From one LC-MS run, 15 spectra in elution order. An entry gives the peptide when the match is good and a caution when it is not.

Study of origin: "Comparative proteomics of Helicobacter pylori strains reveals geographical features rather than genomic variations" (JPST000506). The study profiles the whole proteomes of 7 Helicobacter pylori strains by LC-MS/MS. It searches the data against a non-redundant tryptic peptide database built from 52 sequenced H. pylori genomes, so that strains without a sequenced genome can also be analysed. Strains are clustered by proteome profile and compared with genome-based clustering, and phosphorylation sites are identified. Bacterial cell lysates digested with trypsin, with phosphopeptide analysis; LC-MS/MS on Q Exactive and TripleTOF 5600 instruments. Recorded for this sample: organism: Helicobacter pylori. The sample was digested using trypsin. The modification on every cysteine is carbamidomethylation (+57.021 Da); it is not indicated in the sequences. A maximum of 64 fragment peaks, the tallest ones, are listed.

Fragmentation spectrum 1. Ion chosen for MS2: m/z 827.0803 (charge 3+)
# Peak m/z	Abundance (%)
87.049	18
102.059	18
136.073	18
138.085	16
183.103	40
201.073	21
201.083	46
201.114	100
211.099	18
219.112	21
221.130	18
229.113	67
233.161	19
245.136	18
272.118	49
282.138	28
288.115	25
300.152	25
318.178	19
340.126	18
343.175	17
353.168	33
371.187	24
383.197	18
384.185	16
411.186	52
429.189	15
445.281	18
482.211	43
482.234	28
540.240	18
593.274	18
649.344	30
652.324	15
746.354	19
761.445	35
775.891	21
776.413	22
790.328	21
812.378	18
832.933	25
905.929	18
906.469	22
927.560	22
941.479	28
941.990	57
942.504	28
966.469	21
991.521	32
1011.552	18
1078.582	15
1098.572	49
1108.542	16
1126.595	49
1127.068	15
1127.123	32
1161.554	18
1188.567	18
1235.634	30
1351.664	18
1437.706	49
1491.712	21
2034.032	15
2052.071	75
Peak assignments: 761.445 y(7); 1011.552 y(9) +SY; 1098.572 y(10) +S; 1235.634 y(11) +H; 1437.706 y(13) +SD; 775.891 y(14) 2+ +L; 941.479 y(17) 2+ +AFL; 2052.071 y(19) +AV; 300.152 b(3) +EVA; 2034.032 y(19)-H2O; 411.186 b(4)-NH3; 482.234 b(5)-NH3; 652.324 b(7)-NH3; 340.126 SDH internal; 445.281 AFLL internal; 136.073 immonium Y
Peptide call: EVAQAVAFLLSDHSSYITGETLK - 90%
Calculated monoisotopic mass: 2478.2642 Da | Mass error: -18.2 ppm

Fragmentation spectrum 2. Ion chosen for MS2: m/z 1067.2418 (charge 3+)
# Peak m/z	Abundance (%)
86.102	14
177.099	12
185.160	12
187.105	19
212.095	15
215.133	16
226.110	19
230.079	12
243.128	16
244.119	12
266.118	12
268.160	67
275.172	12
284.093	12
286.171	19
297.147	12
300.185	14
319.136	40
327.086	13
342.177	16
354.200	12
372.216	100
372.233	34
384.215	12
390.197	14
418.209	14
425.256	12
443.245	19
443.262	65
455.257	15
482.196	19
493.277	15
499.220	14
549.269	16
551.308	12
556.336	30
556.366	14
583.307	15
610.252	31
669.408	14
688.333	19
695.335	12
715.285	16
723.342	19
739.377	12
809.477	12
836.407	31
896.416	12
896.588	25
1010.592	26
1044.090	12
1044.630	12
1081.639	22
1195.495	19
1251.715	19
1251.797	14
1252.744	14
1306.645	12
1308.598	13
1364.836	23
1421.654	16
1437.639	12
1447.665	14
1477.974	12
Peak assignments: 275.172 y(3) +GAK; 443.262 y(5) +AP; 556.336 y(6) +I; 1010.592 y(10); 1081.639 y(11) +A; 1364.836 y(14) +IGL; 1044.090 y(20) 2+; 187.105 b(2) +VS; 286.171 b(3) +V; 739.377 b(7)-H2O
Peptide call: VSVLENDNEISQEHQIIGLANNLLIAPGAK - 90%
Calculated monoisotopic mass: 3198.6885 Da | Mass error: +4.7 ppm | Source protein: UDP-N-acetylenolpyruvoylglucosamine reductase (murB, A0ABD7CEN1) | Residues: 22-51

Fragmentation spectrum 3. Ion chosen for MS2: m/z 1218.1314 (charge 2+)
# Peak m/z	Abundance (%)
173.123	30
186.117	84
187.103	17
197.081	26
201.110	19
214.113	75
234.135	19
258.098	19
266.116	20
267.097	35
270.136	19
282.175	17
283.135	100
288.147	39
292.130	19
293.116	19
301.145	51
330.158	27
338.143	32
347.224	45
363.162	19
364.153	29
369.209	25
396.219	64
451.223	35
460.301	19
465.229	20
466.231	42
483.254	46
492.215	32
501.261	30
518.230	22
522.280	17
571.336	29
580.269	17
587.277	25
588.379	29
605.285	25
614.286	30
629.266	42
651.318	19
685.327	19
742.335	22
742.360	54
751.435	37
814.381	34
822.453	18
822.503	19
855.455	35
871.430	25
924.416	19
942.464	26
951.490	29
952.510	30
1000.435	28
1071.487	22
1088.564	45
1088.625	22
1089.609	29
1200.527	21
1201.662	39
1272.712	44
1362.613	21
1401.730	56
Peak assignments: 347.224 y(3) +LSK; 588.379 y(5) +QI; 751.435 y(6) +Y; 822.453 y(7) +A; 1088.564 y(9) +HE; 1201.662 y(10) +I; 1272.712 y(11) +A; 1401.730 y(12) +E; 301.145 b(3) +NVS; 501.261 b(5) +LS; 571.336 y(5)-NH3; 283.135 b(3)-H2O; 396.219 b(4)-H2O; 483.254 b(5)-H2O; 338.143 HEA internal; 363.162 AYQ internal
Peptide call: NVSLSIEQYEAIHEAYQILSK - 90%
Calculated monoisotopic mass: 2434.2380 Da | Mass error: +4.2 ppm | Source protein: HopQ (hopQ, Q3KRW4) | Residues: 175-195

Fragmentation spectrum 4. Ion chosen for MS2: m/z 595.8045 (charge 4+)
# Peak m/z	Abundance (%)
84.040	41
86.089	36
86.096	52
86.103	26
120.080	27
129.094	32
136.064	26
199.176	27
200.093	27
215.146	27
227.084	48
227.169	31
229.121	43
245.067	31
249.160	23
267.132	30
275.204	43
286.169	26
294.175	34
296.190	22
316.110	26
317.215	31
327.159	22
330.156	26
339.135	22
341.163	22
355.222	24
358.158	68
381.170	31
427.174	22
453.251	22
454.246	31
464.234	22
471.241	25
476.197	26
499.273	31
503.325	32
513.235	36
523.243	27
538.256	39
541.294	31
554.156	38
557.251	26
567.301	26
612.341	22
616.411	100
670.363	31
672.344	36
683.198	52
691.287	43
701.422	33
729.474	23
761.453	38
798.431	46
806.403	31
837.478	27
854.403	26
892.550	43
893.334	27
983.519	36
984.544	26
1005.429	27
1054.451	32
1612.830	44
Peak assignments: 275.204 y(2) +KK; 983.519 y(8); 806.403 y(14) 2+; 358.158 b(3) +EDI; 471.241 b(4) +I; 86.096 immonium L/I
Peptide call: EDIIAQVPEATMVSVYMDLKK - 90%
Calculated monoisotopic mass: 2379.2066 Da | Mass error: -7.4 ppm | Source protein: RNA polymerase sigma factor RpoD (rpoD, P55993) | Residues: 376-396

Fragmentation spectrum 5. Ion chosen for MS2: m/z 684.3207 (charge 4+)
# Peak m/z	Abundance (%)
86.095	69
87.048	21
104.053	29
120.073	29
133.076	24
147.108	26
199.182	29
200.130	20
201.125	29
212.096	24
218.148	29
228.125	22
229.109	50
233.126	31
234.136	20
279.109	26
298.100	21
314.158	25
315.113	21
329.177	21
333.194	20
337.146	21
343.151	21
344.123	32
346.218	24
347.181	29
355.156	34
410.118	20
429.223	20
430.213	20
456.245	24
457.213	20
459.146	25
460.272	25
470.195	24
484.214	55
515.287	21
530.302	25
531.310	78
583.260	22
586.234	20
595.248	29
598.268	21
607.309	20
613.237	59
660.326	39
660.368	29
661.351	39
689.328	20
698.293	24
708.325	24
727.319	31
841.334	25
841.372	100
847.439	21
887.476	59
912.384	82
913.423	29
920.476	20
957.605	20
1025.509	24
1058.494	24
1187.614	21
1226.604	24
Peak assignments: 218.148 y(2) +AK; 460.272 y(4) +LE; 531.310 y(5) +A; 887.476 y(8) +NLE; 201.125 y(2)-NH3; 329.177 y(3)-H2O; 86.095 immonium L/I; 104.053 immonium M
Peptide call: [Acetyl]-MTQEELDALMNDGDLENLEALEAK - 60%

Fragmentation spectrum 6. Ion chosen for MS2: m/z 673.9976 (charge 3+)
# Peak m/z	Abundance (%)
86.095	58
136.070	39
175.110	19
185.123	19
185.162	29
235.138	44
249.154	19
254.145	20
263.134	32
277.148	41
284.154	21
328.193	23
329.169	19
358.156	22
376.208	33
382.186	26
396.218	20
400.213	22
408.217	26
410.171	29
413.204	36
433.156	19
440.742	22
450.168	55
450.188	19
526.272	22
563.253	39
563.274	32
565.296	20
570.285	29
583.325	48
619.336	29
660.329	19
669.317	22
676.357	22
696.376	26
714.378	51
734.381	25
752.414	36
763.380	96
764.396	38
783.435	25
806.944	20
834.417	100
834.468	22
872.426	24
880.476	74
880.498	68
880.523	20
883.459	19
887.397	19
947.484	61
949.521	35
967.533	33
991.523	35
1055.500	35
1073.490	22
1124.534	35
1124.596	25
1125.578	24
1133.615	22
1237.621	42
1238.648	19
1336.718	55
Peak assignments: 450.168 y(3) +CDR; 563.253 y(4) +L; 676.357 y(5) +I; 763.380 y(6) +S; 382.186 y(6) 2+; 834.417 y(7) +A; 947.484 y(8) +I; 1133.615 y(10) +SV; 669.317 b(8); 887.397 b(10) +M[Oxidation]A; 1073.490 b(12) +SV; 433.156 y(3)-NH3; 410.171 b(5)-H2O; 1055.500 b(12)-H2O; 86.095 immonium L/I
Peptide call: DGPSAGIAM[Oxidation]ASVIASILCDR - 90%
Calculated monoisotopic mass: 2018.9765 Da | Mass error: -2.7 ppm | Source protein: Lon protease (lon, A0A6F8EKQ1) | Residues: 737-756

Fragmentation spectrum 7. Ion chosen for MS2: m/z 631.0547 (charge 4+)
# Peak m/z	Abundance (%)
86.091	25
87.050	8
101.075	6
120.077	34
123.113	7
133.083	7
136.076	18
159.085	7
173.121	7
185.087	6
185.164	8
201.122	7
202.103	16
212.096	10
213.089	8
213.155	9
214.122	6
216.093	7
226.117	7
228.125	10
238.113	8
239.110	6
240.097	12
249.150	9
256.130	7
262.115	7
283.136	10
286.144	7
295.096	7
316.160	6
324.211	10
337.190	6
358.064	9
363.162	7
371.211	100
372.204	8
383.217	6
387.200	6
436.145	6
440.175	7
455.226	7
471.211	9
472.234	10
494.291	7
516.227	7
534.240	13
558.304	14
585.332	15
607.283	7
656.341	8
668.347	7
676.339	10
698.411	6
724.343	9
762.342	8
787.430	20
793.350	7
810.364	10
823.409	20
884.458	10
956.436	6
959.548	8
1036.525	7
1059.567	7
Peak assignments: 558.304 y(4); 201.122 b(2) +SL; 387.200 b(3) +W; 534.240 b(4) +M[Oxidation]; 810.364 b(6) +FE; 516.227 b(4)-H2O
Peptide call: SLWM[Oxidation]FEEQIDPASALTQWPQK - 90%
Calculated monoisotopic mass: 2520.1995 Da | Mass error: -3.9 ppm | Source protein: 4Fe-4S binding protein (HG562_05380, A0AAE7TRJ9) | Residues: 104-124

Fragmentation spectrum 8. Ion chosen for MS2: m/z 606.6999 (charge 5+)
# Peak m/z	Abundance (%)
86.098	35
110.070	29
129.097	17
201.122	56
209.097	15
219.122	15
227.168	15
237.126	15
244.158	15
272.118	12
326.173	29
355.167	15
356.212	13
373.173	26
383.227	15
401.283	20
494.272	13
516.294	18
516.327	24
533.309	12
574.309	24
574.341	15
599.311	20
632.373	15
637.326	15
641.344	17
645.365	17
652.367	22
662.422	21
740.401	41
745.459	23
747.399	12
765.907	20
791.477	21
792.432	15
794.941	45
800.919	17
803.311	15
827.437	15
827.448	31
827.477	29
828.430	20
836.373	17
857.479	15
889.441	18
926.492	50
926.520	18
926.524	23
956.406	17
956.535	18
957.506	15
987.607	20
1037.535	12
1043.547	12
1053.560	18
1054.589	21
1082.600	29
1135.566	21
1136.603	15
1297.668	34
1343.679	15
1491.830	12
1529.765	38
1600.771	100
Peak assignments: 401.283 y(3) +ILR; 740.401 y(6) +SHD; 827.437 y(7) +S; 926.492 y(8) +V; 1082.600 y(10) +GV; 599.311 y(11) 2+ +D; 574.341 b(5); 645.365 b(6) +A; 889.441 b(8) +DE; 1135.566 b(10) +FV; 1343.679 b(12) +HA; 1529.765 b(14) +GE; 1600.771 b(15) +A; 373.173 TDGV internal; 86.098 immonium L/I; 110.070 immonium H
Peptide call: [Gln->pyro-Glu]-QILVHADEFVHAGEAMTDGVVSSHDILR - 90%
Calculated monoisotopic mass: 3028.4713 Da | Mass error: -2.7 ppm | Source protein: Bifunctional DNA-directed RNA polymerase subunit beta-beta' (rpoBC, Q9ZK23) | Residues: 2705-2732

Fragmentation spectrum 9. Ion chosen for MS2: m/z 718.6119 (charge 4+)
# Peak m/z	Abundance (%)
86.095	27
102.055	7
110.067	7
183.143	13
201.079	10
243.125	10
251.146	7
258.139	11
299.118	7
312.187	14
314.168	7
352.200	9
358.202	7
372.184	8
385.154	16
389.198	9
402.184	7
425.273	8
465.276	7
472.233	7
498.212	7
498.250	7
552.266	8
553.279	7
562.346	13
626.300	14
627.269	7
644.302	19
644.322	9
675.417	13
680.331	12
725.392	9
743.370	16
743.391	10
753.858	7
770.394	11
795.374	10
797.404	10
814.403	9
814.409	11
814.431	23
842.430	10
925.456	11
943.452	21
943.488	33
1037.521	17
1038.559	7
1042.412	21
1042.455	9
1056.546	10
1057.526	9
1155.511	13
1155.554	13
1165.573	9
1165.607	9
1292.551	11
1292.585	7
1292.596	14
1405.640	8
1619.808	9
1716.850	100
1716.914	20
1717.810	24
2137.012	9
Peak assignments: 680.331 y(5); 795.374 y(6) +D; 1042.412 y(8) +SC; 1155.511 y(9) +L; 1292.585 y(10) +H; 1405.640 y(11) +L; 753.858 y(12) 2+ +T; 1619.808 y(13) +I; 1716.850 y(14) +P; 743.391 y(19) 3+; 402.184 b(3) +QCL; 644.302 b(5) +LE; 743.370 b(6) +V; 814.409 b(7) +A; 943.452 b(8) +E; 1056.546 b(9) +L; 1716.914 b(15); 372.184 y(3)-NH3; 385.154 b(3)-NH3; 626.300 b(5)-H2O; 627.269 b(5)-NH3; 925.456 b(8)-H2O; 352.200 TLH internal; 498.212 HLSC internal; 675.417 PITLHL internal; 86.095 immonium L/I; 102.055 immonium E
Peptide call: QCLLEVAELVPITLHLSCDQYNQK - 99%
Calculated monoisotopic mass: 2870.4307 Da | Mass error: -4.2 ppm

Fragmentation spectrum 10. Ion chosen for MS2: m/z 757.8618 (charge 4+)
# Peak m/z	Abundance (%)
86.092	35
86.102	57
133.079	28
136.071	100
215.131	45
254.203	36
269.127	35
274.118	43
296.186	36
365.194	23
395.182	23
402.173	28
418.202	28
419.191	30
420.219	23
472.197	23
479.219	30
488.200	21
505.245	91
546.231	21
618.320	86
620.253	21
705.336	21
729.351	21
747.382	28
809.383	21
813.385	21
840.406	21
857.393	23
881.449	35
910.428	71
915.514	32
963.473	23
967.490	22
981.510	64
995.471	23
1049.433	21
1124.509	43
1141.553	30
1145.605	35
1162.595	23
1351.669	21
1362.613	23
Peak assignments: 418.202 y(4); 505.245 y(5) +S; 618.320 y(6) +L; 910.428 y(8) +YE; 274.118 b(2) +LC; 1141.553 b(18) 2+; 729.351 y(7)-H2O; 365.194 LNH internal
Peptide call: LCLEEVCLNHELLNFYAYELSGGER - 90%
Calculated monoisotopic mass: 3027.4106 Da | Mass error: +2.5 ppm

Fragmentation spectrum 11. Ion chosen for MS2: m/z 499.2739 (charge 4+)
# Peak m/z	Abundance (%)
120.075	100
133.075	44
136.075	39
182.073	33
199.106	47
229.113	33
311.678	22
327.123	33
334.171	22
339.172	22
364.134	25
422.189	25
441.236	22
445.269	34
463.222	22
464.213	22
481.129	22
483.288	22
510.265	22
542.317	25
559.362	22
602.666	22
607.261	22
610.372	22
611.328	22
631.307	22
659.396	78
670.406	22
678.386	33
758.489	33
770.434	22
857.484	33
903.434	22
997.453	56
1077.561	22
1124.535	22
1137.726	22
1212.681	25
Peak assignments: 445.269 y(4); 659.396 y(6) +TL; 758.489 y(7) +V; 334.171 b(3) +GIY; 136.075 immonium Y
Peptide call: GIYPTESFIDIVTLAQVK - 60%

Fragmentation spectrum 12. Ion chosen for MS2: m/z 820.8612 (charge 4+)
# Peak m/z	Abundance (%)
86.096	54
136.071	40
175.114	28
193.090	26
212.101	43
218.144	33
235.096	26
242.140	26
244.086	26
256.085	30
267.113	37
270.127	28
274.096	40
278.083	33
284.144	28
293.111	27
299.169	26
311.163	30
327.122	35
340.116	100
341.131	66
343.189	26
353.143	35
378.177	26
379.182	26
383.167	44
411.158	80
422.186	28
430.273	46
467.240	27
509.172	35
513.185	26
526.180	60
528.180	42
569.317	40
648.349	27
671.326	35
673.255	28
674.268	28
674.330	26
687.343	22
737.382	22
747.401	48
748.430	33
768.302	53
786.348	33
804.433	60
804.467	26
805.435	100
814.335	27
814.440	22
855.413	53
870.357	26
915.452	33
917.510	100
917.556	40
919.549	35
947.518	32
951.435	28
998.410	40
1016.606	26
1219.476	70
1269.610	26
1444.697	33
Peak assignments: 378.177 y(3) +CAK; 768.302 y(6) +TEC; 998.410 y(8) +ET; 340.116 b(3) +[Gln->pyro-Glu]-QNN; 411.158 b(4) +A; 526.180 b(5) +D; 673.255 b(6) +F; 509.172 b(5)-NH3; 383.167 a(4); 86.096 immonium L/I
Peptide call: [Gln->pyro-Glu]-QNNADFSTILNAYAPNVFVGYETTECCAK - 60%

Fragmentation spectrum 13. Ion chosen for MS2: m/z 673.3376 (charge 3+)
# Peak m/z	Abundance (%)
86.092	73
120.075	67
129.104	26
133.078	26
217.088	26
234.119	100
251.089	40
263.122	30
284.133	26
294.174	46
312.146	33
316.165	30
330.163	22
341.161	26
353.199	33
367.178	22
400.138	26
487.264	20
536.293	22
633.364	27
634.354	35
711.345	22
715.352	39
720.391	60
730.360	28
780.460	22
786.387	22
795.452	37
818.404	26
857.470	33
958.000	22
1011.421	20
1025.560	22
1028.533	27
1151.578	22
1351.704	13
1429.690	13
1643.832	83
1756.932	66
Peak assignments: 633.364 y(5); 720.391 y(6) +S; 857.470 y(7) +H; 1151.578 y(9) +FF; 1429.690 y(11) +DY; 715.352 y(11) 2+; 1643.832 y(13) +TL; 1756.932 y(14) +L; 129.104 y(1)-H2O
Peptide call: NFLTLDYFFHSPLEFK - 90%
Calculated monoisotopic mass: 2016.9985 Da | Mass error: -3.8 ppm

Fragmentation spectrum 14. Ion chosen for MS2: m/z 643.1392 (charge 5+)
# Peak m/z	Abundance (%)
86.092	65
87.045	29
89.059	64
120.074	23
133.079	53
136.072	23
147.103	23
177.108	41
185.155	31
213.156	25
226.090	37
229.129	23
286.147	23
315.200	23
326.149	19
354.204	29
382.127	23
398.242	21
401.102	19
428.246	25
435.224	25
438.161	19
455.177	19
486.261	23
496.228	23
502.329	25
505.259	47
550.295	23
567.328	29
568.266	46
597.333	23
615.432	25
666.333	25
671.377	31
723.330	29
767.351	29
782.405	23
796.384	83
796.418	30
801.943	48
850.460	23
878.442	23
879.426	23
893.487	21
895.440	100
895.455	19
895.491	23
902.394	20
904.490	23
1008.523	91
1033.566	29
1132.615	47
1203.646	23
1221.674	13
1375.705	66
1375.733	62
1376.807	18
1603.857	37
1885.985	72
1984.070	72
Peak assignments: 502.329 y(5); 615.432 y(6) +I; 904.490 y(8) +CE; 1132.615 y(10) +VE; 1203.646 y(11) +A; 1375.733 y(13) +AT; 801.943 y(16) 2+ +GGI; 850.460 y(17) 2+ +P; 1984.070 y(21)
Peptide call: [Acetyl]-M[Oxidation]DQEILDVLIVGAGPGGIATAVECEIAGVKK - 90%
Calculated monoisotopic mass: 3210.6516 Da | Mass error: +2.5 ppm

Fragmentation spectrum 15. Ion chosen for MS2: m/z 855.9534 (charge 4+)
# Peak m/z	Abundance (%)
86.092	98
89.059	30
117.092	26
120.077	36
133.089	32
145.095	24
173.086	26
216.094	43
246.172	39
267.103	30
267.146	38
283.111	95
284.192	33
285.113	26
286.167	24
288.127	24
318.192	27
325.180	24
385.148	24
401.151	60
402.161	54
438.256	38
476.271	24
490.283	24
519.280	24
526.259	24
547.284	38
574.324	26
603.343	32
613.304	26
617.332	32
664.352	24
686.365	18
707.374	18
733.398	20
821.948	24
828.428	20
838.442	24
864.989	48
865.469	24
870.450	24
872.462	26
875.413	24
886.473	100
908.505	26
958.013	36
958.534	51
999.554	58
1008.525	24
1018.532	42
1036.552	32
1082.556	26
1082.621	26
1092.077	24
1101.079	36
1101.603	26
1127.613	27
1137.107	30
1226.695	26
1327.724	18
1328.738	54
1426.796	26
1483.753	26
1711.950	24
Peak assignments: 886.473 y(8); 999.554 y(9) +L; 1226.695 y(11) +NL; 1327.724 y(12) +T; 1426.796 y(13) +V; 476.271 y(13) 3+; 958.013 y(17) 2+; 1008.525 y(18) 2+ +T; 1101.079 y(20) 2+ +GQ; 838.442 y(23) 3+ +QIA; 908.505 b(9); 1036.552 b(10) +Q; 1092.077 y(20)-H2O 2+; 1018.532 b(10)-H2O
Peptide call: TTIGLFFGAQIAGQTWSTNVTNLLSGQRPDVK - 90%
Calculated monoisotopic mass: 3419.7838 Da | Mass error: +0.2 ppm